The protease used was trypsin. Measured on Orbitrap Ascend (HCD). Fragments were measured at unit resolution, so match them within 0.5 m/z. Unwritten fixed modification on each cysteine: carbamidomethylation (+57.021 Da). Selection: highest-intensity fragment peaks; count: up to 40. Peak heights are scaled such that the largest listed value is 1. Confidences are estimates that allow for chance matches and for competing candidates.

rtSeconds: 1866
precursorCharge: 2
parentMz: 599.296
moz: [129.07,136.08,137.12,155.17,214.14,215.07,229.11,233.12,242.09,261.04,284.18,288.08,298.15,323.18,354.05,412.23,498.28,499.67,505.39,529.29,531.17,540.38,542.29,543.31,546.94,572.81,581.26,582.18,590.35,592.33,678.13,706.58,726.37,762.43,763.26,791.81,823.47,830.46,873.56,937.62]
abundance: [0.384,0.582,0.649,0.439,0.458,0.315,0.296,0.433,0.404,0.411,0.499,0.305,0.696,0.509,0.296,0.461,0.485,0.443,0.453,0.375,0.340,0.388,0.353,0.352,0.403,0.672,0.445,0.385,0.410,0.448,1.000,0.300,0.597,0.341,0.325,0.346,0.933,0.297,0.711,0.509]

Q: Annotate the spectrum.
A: y1-H2O 137.12 | y1 155.17 | a2 233.12 | y2 284.18 | y7++ 412.23 | parent-H2O++ 590.35 | y6 726.37 | y7 823.47 | y8 937.62

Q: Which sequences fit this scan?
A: LFNPPEESEK(+8) (99%)

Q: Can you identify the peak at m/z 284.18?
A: m/z 284.18 is y2: the last 2 residues (EK), charge 1+.

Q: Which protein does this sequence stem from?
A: COX assembly mitochondrial protein 2 homolog (CMC2, Q9NRP2), residues 70 to 79.